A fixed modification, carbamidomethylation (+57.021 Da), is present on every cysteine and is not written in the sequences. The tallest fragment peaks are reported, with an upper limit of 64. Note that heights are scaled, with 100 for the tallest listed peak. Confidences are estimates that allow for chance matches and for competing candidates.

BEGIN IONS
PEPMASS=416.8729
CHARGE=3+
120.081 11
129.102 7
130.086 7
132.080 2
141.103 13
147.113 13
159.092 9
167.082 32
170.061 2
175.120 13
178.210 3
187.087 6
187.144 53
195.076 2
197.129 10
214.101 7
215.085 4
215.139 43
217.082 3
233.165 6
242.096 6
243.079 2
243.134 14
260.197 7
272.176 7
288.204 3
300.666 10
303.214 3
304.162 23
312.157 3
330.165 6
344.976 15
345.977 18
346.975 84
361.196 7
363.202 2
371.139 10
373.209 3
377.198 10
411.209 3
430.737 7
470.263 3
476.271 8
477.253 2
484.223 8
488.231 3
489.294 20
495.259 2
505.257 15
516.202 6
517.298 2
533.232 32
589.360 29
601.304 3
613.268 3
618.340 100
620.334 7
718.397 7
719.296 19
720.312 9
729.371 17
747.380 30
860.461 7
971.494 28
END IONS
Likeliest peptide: QMELEEWRK
Est. probability: 99%
Mods: none; Molecular formula: C54H85N15O17S; Source protein: Ribosome biogenesis protein BMS1 homolog (LOC113500257, A0A7E5W8F9); Protein's organism: Trichoplusia ni; Measured neutral mass: 1247.597 Da; Order not fixed by the main ion series: Q1-M2
Fragment annotation:
618.340  y4+
747.380  y5+
971.494  y7-H2O+
489.294  y3+
729.371  y5-H2O+
147.113  y1+
371.139  b3-H2O+
300.666  y4-H2O++
159.092  W immonium
484.223  b4-H2O+
129.102  y1-H2O+
130.086  y1-NH3+
860.461  y6+
430.737  y6++
242.096  b2-H2O+
303.214  y2+
601.304  y4-NH3+
613.268  b5-H2O+
495.259  y7++
243.079  b2-NH3+

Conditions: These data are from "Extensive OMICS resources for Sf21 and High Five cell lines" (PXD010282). Species listed for the study: Spodoptera frugiperda and Trichoplusia ni. Sample details: strain: High Five; material: cells; extract: tryptic peptides, high pH reversed-phase prefractionated; method: MaxQuant Andromeda peak list, HCD FTMS. The protease here was trypsin. Fragment peaks have been charge-reduced to 1+ wherever their charge could be determined.